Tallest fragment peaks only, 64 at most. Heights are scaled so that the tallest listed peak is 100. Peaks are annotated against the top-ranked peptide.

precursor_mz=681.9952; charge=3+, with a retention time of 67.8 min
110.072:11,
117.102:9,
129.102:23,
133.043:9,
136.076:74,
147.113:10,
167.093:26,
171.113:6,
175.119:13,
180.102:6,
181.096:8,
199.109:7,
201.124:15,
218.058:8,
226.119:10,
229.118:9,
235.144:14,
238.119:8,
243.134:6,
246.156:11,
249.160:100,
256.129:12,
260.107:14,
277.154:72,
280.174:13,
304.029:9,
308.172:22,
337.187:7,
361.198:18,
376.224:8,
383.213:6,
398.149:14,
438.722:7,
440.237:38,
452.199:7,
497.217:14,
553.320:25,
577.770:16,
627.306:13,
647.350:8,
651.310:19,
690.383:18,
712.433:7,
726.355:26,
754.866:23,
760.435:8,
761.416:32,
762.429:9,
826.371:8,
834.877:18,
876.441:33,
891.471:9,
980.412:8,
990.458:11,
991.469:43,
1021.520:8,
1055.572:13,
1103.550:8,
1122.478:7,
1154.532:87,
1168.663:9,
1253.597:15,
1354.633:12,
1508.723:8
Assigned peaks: 175.119 y1, 246.156 y2, 383.213 y3, 440.237 y4, 553.320 y5, 690.383 y6, 761.416 y7, 876.441 y8, 438.722 y8(2+), 991.469 y9, 1154.532 y10, 577.770 y10(2+), 1253.597 y11, 627.306 y11(2+), 1354.633 y12, 726.355 y13(2+), 1508.723 y14, 754.866 y14(2+), 834.877 y15(2+), 277.154 b2, 376.224 b3, 826.371 y15-NH3(2+), 249.160 a2, 171.113 int. LG, 181.096 int. PT-H2O, 199.109 int. PT, 201.124 int. TV, 218.058 int. C[Carbamidomethyl]G, 238.119 int. GPT-H2O, 256.129 int. GPT, 260.107 int. VC[Carbamidomethyl], 308.172 int. HLG, 110.072 H immonium, 133.043 C(cam) immonium, 136.076 Y immonium
Candidate: IYVC[Carbamidomethyl]GPTVYDDAHLGHAR
Probability: 99%
Formula: C90H134N26O27S
Calculated monoisotopic mass: 2042.9632 Da
Error: +0.3 ppm
Explained intensity: 72%
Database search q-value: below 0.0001
Protein match: Cysteine--tRNA ligase (cysS, A0ABN0B845)
Protein positions: 25-42
Species: Helicobacter cinaedi
Measured neutral mass: 2042.964 Da
Residues the ladder does not order: I1-Y2

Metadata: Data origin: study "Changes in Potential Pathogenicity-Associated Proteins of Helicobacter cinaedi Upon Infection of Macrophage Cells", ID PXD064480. The sample is from Helicobacter cinaedi CCUG 18818 = ATCC BAA-847. The sample: strain: ATCC BAA-847. The protein sample was treated with trypsin for digestion. The mass spectrometer was Q Exactive HF.